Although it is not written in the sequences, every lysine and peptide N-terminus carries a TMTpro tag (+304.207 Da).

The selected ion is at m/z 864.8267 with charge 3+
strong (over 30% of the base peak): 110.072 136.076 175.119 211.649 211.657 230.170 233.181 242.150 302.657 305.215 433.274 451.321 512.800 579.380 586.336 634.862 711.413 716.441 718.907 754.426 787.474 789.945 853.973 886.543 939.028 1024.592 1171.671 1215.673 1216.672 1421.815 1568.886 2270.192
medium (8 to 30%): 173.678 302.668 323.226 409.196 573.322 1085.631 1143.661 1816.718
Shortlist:
* GDKDFPPAAAQVAHQK [99%]
Molecular formula: C98[13C]21H189N25[15N]6O32
Intensity explained: 61%
Bonds covered: 11 of 15
Protein's organism: Mus musculus
Observed mass: 2591.458 Da
Fragment assignments: 110.07 -> immonium H, 305.22 -> whole tag, 451.32 -> y1, 512.80 -> b4^2+, 579.38 -> y2, 586.34 -> b5^2+, 634.86 -> b6^2+, 711.41 -> y11^2+, 716.44 -> y3, 718.91 -> b8^2+, 754.43 -> b9^2+, 787.47 -> y4, 789.95 -> b10^2+, 853.97 -> b11^2+, 886.54 -> y5, 939.03 -> b13^2+, 1024.59 -> b4, 1085.63 -> y7, 1143.66 -> a5, 1171.67 -> b5, 1421.82 -> y11, 1568.89 -> y12

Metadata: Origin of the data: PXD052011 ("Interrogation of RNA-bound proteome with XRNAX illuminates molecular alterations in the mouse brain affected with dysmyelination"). Material from Mus musculus was analysed. Sample conditions: material: whole brain. Proteolytic enzyme: trypsin. Setup: Q Exactive HF-X, HCD.